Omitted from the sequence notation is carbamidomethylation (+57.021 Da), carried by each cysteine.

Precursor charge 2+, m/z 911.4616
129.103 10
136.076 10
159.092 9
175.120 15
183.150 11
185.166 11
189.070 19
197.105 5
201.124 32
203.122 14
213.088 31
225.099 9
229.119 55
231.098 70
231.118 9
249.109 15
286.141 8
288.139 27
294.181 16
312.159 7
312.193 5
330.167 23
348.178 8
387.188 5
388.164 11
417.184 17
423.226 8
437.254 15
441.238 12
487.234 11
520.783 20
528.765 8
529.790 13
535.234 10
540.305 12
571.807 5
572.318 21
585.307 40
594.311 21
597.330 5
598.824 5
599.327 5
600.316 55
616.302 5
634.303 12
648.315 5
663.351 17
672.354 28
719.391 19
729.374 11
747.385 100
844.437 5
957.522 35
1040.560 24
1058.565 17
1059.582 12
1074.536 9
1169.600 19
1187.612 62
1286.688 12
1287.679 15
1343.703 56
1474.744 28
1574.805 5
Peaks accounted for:
136.08: immonium Y
185.17: a2+
189.07: int. GM
197.11: int. SH-CO
201.12: int. EV-CO
203.12: int. MV-CO
225.10: int. SH
229.12: int. EV
231.10: y2-H2O+
231.12: int. MV
249.11: y2+
286.14: int. EVG
288.14: int. VGM
294.18: int. PLT-H2O
312.19: int. PLT
330.17: y3-H2O+
348.18: y3+
387.19: int. TEVG
388.16: int. SHY
417.18: int. EVGM
437.25: b4+
441.24: int. PLTE
487.23: int. VSHY
520.78: b9-H2O++
529.79: b9++
535.23: int. SHYF
540.31: int. PLTEV
572.32: a5+
585.31: b10-H2O++
594.31: b10++
597.33: int. PLTEVG
600.32: b5+
663.35: b12-H2O++
672.35: b12++
719.39: a6+
729.37: b6-H2O+
747.39: b6+
844.44: b7+
957.52: b8+
1040.56: b9-H2O+
1058.57: b9+
1169.60: b10-H2O+
1187.61: b10+
1286.69: b11+
1343.70: b12+
1474.74: b13+
ID: IVSHYFPLTEVGMVET
ID confidence: 99%
Other contenders: none
Formula: C84H128N18O25S | Precursor error: +3.7 ppm | Intensity explained: 86% | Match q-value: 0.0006 | Source protein: Gap junction alpha-8 protein (GJA8, P48165) | Organism: Homo sapiens | Cleavage: one end was not made by the enzyme | Order not fixed by the main ion series: I1-H4, E15-T16

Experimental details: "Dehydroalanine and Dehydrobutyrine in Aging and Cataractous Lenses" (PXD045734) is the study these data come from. Organism of origin: Homo sapiens. Digestion protease: trypsin. Instrument used: Q Exactive. Fragmentation used: HCD.